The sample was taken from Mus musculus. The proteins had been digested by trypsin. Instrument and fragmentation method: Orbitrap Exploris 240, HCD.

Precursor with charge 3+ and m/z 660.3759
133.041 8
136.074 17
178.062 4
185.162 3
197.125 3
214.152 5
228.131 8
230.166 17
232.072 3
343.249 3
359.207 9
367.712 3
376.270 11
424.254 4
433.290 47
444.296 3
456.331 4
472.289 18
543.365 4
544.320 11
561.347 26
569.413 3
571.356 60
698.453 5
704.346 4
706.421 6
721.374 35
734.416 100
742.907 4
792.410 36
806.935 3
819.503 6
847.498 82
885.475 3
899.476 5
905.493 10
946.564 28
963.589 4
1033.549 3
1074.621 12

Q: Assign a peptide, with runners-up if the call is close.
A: (+229.16)-ELVYLVQIAC(+57.02)QGK(+229.16) (99%)

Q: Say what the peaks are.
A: 734.416 -> b4+, 847.498 -> b5+, 571.356 -> b3+, 433.290 -> y2+, 792.410 -> y5+, 721.374 -> y4+, 946.564 -> b6+, 561.347 -> y3+, 472.289 -> b2+, 136.074 -> imm(Y), 230.166 -> intact tag, 1074.621 -> b7+, 376.270 -> y1+, 544.320 -> y3-NH3+, 905.493 -> y6+, 359.207 -> b1+, 133.041 -> imm(C(cam)), 228.131 -> internal-VQ, 819.503 -> a5+, 706.421 -> a4+, 543.365 -> a3+, 704.346 -> y4-NH3+, 232.072 -> internal-AC(+57.02), 1033.549 -> y7+, 444.296 -> a2+

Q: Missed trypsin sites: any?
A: None were missed.